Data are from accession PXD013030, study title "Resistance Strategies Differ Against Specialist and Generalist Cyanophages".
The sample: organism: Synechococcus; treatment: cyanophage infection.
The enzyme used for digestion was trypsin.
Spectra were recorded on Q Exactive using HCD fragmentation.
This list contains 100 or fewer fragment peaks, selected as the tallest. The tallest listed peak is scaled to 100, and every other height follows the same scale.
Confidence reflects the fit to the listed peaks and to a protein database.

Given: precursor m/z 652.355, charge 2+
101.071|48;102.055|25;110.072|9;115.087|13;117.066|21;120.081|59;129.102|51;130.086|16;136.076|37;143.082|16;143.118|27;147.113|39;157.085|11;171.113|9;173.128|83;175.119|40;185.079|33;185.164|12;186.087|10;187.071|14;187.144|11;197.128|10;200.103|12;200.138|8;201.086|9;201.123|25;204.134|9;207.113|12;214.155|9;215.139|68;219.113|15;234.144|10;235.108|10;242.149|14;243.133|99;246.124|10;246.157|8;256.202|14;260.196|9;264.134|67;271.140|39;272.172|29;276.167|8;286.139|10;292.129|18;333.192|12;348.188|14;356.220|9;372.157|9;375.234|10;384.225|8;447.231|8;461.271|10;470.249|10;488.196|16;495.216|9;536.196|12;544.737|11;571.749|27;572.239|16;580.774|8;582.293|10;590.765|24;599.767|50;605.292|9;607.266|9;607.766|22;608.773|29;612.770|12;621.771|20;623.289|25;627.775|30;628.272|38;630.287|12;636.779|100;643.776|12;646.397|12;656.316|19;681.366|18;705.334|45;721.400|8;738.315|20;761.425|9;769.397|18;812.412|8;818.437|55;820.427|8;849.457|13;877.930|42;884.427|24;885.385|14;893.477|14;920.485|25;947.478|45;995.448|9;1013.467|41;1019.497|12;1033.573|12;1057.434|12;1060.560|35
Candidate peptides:
1. AAQLAQM[Oxidation]ILNSK 90%
Share of listed intensity explained: 15%; Backbone bonds with an ion: 9 of 11; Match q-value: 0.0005; Order not shown by the fragments: M7-I8
Marked peaks: {"129.10": "y1-H2O", "101.07": "Q immonium", "271.14": "b3", "147.11": "y1", "920.49": "y8", "130.09": "y1-NH3", "143.08": "b2", "348.19": "y3", "849.46": "y7", "115.09": "a2", "1033.57": "y9", "461.27": "y4", "234.14": "y2", "384.23": "b4", "721.40": "y6"}